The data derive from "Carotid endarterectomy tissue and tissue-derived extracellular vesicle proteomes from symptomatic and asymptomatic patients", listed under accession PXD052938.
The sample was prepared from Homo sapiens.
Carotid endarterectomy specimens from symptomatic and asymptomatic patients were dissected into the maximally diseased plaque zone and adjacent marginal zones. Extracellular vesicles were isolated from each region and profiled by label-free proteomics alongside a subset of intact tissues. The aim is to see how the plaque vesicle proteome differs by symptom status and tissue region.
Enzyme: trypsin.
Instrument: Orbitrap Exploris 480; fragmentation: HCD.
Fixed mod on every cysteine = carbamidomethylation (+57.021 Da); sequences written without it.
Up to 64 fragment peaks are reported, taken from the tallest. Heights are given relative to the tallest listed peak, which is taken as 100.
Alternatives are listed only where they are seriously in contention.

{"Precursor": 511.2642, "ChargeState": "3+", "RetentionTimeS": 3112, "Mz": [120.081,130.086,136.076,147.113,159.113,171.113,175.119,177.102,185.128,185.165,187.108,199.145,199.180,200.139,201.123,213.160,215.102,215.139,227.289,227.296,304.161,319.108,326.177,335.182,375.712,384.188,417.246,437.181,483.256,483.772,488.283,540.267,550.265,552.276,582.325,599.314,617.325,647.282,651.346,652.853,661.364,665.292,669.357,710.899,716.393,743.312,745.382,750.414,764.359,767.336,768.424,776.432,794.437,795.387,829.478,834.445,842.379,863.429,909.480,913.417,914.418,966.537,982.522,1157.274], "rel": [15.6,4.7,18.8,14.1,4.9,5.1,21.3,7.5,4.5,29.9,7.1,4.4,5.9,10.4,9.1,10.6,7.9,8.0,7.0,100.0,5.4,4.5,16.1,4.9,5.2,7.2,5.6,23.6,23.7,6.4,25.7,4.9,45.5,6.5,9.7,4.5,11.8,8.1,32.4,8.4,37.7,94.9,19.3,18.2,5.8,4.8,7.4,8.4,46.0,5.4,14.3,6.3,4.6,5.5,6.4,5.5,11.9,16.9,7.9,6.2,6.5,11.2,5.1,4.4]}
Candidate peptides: no peptide assigned